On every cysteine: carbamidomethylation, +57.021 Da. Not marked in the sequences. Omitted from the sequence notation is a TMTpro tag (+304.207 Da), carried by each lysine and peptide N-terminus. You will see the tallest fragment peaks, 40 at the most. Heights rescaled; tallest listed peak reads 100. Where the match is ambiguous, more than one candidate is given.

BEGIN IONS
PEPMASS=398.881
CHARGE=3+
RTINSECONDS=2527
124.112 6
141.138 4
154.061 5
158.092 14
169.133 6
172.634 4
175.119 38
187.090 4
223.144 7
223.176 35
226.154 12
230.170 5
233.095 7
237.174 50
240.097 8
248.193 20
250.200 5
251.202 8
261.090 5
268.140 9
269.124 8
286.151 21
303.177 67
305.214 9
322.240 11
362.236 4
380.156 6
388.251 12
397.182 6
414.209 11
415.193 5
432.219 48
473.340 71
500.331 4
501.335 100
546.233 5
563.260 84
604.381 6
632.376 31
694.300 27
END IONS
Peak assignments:
  175.119 y1 +R
  303.177 y2 +Q
  432.219 y3 +E
  563.260 y4 +M
  694.300 y5 +M
  388.251 b1 +T(-18.01)
  501.335 b2 +L
  632.376 b3 +M
  158.092 y1-NH3
  286.151 y2-NH3
  414.209 y3-H2O
  415.193 y3-NH3
  546.233 y4-NH3
  473.340 a2
  604.381 a3
  233.095 internal-ME-CO
  261.090 internal-ME
  305.214 cleaved tag
Leading candidate: T(-18.01)LMMEQR
Confidence: very likely, 90%
Could also be: none
Mods: dehydration on T1
Explained intensity: 71%
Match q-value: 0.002
Neutral mass: 1193.621 Da
Order taken from the database: none

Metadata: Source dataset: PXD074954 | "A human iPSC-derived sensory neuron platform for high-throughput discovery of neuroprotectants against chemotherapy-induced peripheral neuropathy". The biological source of the sample is Homo sapiens. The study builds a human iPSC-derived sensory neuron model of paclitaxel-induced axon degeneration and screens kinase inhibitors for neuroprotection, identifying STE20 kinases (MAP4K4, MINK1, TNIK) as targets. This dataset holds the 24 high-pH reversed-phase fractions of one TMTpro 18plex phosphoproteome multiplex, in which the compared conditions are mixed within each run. Sample conditions: run type: fraction series; extract: Fe-NTA phosphopeptide enrichment; fraction: 23. The protein sample was treated with trypsin for digestion. Acquired on Orbitrap Ascend with HCD.